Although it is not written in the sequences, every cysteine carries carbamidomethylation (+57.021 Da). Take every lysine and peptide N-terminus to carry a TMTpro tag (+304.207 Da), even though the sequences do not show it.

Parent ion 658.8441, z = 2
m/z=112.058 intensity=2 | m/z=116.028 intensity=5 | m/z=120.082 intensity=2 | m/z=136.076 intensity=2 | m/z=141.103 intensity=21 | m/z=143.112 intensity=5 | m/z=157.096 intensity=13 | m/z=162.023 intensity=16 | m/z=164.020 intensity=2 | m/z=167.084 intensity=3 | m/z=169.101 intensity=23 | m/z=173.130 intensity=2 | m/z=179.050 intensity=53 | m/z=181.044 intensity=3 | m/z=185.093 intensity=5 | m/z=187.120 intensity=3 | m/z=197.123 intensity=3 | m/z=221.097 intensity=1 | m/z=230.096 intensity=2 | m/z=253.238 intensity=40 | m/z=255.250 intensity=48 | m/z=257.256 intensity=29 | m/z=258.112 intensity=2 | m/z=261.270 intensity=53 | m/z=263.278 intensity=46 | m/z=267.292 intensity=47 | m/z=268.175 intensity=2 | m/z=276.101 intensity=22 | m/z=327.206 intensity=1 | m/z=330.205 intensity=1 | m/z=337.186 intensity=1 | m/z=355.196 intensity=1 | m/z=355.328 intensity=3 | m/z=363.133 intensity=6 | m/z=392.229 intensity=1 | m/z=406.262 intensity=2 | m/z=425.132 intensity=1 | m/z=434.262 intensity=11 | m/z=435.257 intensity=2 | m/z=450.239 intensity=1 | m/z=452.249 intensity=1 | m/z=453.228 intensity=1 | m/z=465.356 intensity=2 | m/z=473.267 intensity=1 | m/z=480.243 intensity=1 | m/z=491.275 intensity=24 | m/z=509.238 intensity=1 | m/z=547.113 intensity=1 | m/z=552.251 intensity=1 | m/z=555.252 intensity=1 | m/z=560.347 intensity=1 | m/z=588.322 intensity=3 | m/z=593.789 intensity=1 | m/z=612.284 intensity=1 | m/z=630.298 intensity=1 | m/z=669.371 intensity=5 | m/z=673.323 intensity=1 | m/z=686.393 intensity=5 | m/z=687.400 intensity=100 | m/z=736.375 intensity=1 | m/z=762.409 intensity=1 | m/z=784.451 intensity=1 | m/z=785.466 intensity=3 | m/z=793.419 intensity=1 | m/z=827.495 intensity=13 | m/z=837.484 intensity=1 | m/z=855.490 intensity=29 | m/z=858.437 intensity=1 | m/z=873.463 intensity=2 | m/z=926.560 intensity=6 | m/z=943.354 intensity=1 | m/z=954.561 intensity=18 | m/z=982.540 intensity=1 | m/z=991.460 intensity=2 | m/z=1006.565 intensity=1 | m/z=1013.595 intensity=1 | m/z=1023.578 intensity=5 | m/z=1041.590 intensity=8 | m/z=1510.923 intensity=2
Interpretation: EGPVPAVSPC (high, 99%)
Molecular formula: C51[13C]7H94N12[15N]2O18S
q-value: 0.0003
Specificity: one end was not made by the enzyme
Order not fixed by the main ion series: none
Peak annotations:
y1 179.05
y2 276.10
PAVS internal 355.20
y3 363.13
a1 406.26
b1 434.26
PAVSP internal 452.25
b2-H2O 473.27
b2 491.28
b3 588.32
y6-H2O 612.28
y6 630.30
b4 687.40
b5 784.45
a6 827.50
b6-H2O 837.48
b6 855.49
a7 926.56
b7 954.56
a8 1013.60
b8-H2O 1023.58
b8 1041.59

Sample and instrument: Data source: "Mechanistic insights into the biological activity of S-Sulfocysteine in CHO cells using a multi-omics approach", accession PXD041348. Source species: Cricetulus griseus. Sample details: run type: fraction series; strain: CHO-K1 GS; material: cells; extract: tryptic peptides, high pH reversed-phase fraction; fraction: fraction 1. enzyme=trypsin. MS/MS acquired on timsTOF Pro.